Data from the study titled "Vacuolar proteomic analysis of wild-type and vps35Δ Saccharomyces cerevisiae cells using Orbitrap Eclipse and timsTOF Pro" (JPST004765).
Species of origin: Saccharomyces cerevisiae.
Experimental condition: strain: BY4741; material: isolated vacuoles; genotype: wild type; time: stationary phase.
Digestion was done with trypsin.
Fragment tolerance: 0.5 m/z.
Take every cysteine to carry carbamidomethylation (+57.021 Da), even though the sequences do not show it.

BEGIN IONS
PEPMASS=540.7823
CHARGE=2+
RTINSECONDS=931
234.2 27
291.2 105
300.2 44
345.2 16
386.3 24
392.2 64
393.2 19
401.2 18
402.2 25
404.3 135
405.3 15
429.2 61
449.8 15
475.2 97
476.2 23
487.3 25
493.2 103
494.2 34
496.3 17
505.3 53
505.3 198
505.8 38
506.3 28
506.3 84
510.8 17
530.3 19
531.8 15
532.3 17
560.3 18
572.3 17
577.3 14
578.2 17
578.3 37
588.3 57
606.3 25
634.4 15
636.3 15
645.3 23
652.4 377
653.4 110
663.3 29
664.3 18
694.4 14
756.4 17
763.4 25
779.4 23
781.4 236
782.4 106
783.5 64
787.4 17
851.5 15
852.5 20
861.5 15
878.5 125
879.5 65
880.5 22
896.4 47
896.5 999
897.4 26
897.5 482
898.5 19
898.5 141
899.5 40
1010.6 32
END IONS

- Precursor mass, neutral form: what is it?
  That works out to 1079.550 Da: (m/z − 1.00728) × 2.

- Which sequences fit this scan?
  AIDEFTLGSK
Chance of being right: 0.99

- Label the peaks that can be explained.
  234.2 = y2 +SK | 291.2 = y3 +G | 404.3 = y4 +L | 505.3 = y5 +T | 652.4 = y6 +F | 781.4 = y7 +E | 896.5 = y8 +D | 300.2 = b3 +AID | 429.2 = b4 +E | 386.3 = y4-H2O | 487.3 = y5-H2O | 763.4 = y7-H2O | 878.5 = y8-H2O | 405.3 = y4 isotope | 653.4 = y6 isotope | 782.4 = y7 isotope | 897.4 = y8 isotope

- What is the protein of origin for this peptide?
  Tricalbin-3 (TCB3, Q03640), residues 319 to 328.